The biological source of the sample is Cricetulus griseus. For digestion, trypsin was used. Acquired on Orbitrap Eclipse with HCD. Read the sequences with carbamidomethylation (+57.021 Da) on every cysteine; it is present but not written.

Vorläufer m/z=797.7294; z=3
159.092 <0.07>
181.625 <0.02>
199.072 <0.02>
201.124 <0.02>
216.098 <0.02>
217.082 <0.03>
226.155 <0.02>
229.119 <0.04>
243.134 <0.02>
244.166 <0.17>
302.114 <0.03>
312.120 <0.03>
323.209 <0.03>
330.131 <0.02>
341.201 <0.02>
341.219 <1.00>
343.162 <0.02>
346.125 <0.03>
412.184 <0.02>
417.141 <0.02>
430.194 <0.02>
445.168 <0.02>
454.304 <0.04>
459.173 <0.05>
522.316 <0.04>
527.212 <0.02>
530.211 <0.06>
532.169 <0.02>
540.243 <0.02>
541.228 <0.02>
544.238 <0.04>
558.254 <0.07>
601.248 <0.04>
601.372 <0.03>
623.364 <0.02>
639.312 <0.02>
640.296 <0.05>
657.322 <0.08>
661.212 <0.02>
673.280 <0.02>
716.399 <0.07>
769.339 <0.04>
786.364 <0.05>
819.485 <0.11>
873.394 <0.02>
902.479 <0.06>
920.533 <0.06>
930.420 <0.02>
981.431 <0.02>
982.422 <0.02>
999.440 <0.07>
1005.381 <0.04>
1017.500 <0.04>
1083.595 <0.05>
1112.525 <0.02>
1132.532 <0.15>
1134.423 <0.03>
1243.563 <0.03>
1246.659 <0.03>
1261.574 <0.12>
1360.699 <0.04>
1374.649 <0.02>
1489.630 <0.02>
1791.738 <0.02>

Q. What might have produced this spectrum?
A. (+42.01)-ASEEAAVTMVNYYTPVTPHLR (confidence 0.99)

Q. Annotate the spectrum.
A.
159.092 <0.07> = n/a
181.625 <0.02> = n/a
199.072 <0.02> = n/a
201.124 <0.02> = n/a
216.098 <0.02> = n/a
217.082 <0.03> = n/a
226.155 <0.02> = n/a
229.119 <0.04> = n/a
243.134 <0.02> = n/a
244.166 <0.17> = n/a
302.114 <0.03> = n/a
312.120 <0.03> = b(3)-H2O+
323.209 <0.03> = n/a
330.131 <0.02> = b(3)+
341.201 <0.02> = n/a
341.219 <1.00> = n/a
343.162 <0.02> = n/a
346.125 <0.03> = n/a
412.184 <0.02> = n/a
417.141 <0.02> = n/a
430.194 <0.02> = n/a
445.168 <0.02> = n/a
454.304 <0.04> = n/a
459.173 <0.05> = b(4)+
522.316 <0.04> = y(4)+
527.212 <0.02> = n/a
530.211 <0.06> = b(5)+
532.169 <0.02> = n/a
540.243 <0.02> = n/a
541.228 <0.02> = n/a
544.238 <0.04> = n/a
558.254 <0.07> = n/a
601.248 <0.04> = b(6)+
601.372 <0.03> = n/a
623.364 <0.02> = y(5)+
639.312 <0.02> = n/a
640.296 <0.05> = n/a
657.322 <0.08> = n/a
661.212 <0.02> = n/a
673.280 <0.02> = n/a
716.399 <0.07> = n/a
769.339 <0.04> = n/a
786.364 <0.05> = n/a
819.485 <0.11> = y(7)+
873.394 <0.02> = n/a
902.479 <0.06> = n/a
920.533 <0.06> = y(8)+
930.420 <0.02> = n/a
981.431 <0.02> = n/a
982.422 <0.02> = n/a
999.440 <0.07> = n/a
1005.381 <0.04> = n/a
1017.500 <0.04> = n/a
1083.595 <0.05> = y(9)+
1112.525 <0.02> = n/a
1132.532 <0.15> = n/a
1134.423 <0.03> = n/a
1243.563 <0.03> = n/a
1246.659 <0.03> = y(10)+
1261.574 <0.12> = n/a
1360.699 <0.04> = y(11)+
1374.649 <0.02> = n/a
1489.630 <0.02> = n/a
1791.738 <0.02> = n/a